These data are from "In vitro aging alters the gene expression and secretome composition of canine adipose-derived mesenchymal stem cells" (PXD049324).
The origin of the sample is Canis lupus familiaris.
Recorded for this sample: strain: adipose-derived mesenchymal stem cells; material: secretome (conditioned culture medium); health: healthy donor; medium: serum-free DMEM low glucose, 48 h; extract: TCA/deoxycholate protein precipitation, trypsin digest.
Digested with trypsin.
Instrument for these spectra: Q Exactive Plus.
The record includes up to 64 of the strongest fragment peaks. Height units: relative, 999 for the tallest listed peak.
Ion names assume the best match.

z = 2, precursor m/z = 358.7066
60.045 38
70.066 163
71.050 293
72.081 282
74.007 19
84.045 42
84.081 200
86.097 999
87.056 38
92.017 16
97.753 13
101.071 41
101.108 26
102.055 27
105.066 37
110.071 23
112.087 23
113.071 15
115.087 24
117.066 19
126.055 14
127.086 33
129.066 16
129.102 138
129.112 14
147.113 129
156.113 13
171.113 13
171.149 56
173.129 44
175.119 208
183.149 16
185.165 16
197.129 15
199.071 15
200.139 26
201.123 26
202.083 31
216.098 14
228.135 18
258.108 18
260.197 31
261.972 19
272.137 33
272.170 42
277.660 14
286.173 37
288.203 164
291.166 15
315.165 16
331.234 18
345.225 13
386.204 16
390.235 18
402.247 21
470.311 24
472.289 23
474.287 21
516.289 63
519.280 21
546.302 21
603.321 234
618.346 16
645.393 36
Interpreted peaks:
175.119 y1 +R
345.225 y3 +VA
402.247 y4 +G
202.083 b2 +SN
315.165 b3 +L
60.045 a1
228.135 internal GVA
72.081 V immonium
86.097 L/I immonium
87.056 N immonium
112.087 R-NH3 immonium
Peptide: SNLGVAR (0.60) or ISNGRGL (0.05) or something unlisted (0.35)
Observed mass: 715.399 Da